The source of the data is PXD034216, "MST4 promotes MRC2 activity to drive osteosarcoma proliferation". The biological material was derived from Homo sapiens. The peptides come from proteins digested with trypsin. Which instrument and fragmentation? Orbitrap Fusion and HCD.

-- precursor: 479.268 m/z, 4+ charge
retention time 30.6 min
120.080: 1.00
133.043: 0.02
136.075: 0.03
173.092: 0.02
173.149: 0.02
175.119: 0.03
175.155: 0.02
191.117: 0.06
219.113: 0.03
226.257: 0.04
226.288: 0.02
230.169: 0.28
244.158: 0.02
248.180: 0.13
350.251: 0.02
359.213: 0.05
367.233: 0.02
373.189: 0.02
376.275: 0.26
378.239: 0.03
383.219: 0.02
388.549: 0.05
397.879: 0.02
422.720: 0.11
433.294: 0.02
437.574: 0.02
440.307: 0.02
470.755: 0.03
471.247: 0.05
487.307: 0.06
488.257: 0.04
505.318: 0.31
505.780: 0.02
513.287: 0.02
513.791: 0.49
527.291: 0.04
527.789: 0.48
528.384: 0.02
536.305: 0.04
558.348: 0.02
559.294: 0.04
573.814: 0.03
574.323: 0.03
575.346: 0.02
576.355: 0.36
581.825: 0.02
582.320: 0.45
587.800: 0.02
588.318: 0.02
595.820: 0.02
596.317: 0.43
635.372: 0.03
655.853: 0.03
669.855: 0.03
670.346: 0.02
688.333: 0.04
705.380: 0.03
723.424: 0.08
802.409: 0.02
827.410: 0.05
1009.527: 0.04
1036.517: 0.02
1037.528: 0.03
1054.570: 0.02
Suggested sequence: [TMT6plex]-EEAERPLHFAEK[TMT6plex]
ID confidence: 99%
Other candidates: none in contention
Formula: C80[13C]8H138N20[15N]2O25
Theoretical neutral mass: 1913.0413 Da
Share of listed intensity explained: 66%
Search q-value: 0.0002
Source protein: Arf-GAP with Rho-GAP domain, ANK repeat and PH domain-containing protein 1 (ARAP1, Q96P48)
Protein positions: 1229-1240
Precursor neutral mass: 1913.043 Da
Assigned peaks:
120.080: 1.00 [immonium F]
133.043: 0.02 [?]
136.075: 0.03 [?]
173.092: 0.02 [?]
173.149: 0.02 [?]
175.119: 0.03 [?]
175.155: 0.02 [?]
191.117: 0.06 [internal-FA-CO]
219.113: 0.03 [internal-FA]
226.257: 0.04 [?]
226.288: 0.02 [?]
230.169: 0.28 [tag ion]
244.158: 0.02 [y2-H2O++]
248.180: 0.13 [?]
350.251: 0.02 [?]
359.213: 0.05 [b1]
367.233: 0.02 [?]
373.189: 0.02 [?]
376.275: 0.26 [y1]
378.239: 0.03 [?]
383.219: 0.02 [?]
388.549: 0.05 [?]
397.879: 0.02 [b8+++]
422.720: 0.11 [b5++]
433.294: 0.02 [?]
437.574: 0.02 [?]
440.307: 0.02 [?]
470.755: 0.03 [?]
471.247: 0.05 [b6++]
487.307: 0.06 [y2-H2O]
488.257: 0.04 [b2]
505.318: 0.31 [y2]
505.780: 0.02 [?]
513.287: 0.02 [?]
513.791: 0.49 [?]
527.291: 0.04 [?]
527.789: 0.48 [b7++]
528.384: 0.02 [?]
536.305: 0.04 [?]
558.348: 0.02 [y3-H2O]
559.294: 0.04 [b3]
573.814: 0.03 [?]
574.323: 0.03 [?]
575.346: 0.02 [?]
576.355: 0.36 [y3]
581.825: 0.02 [?]
582.320: 0.45 [?]
587.800: 0.02 [b8-NH3++]
588.318: 0.02 [?]
595.820: 0.02 [?]
596.317: 0.43 [b8++]
635.372: 0.03 [?]
655.853: 0.03 [?]
669.855: 0.03 [b9++]
670.346: 0.02 [?]
688.333: 0.04 [b4]
705.380: 0.03 [?]
723.424: 0.08 [y4]
802.409: 0.02 [?]
827.410: 0.05 [b5-NH3]
1009.527: 0.04 [?]
1036.517: 0.02 [?]
1037.528: 0.03 [?]
1054.570: 0.02 [b7]